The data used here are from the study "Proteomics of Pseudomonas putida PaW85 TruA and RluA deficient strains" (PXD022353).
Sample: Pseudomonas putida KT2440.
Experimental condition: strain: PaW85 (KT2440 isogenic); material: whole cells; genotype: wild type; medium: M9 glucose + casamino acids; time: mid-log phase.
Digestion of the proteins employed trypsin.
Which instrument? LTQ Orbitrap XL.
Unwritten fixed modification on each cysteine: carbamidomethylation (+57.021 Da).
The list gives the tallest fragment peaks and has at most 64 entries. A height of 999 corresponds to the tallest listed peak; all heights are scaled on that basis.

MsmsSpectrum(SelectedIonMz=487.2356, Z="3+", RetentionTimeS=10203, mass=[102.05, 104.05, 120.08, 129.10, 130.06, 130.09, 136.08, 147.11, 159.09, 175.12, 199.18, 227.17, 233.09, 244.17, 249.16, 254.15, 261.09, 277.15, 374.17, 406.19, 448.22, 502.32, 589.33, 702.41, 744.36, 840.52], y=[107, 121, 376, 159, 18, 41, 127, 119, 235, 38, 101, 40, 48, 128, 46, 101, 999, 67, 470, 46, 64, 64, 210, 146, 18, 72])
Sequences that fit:
1) LYEYFGWEQPK | 0.99
PTMs: none
Calculated mass: 1458.6820 Da
Explained intensity: 37%
Protein match: Glutamate--tRNA ligase (gltX, Q88LF6)
Position in protein: 227-237
Protein's organism: Pseudomonas putida
Precursor neutral mass: 1458.685 Da
Order not shown by the fragments: L1-Y2, Y4-F5, G6-Q9
Ion assignments: 120.08 = imm(F), 159.09 = imm(W), 129.10 = y1-H2O, 244.17 = y2, 136.08 = imm(Y), 147.11 = y1, 102.05 = imm(E), 277.15 = b2, 406.19 = b3, 249.16 = a2, 130.09 = y1-NH3, 744.36 = y6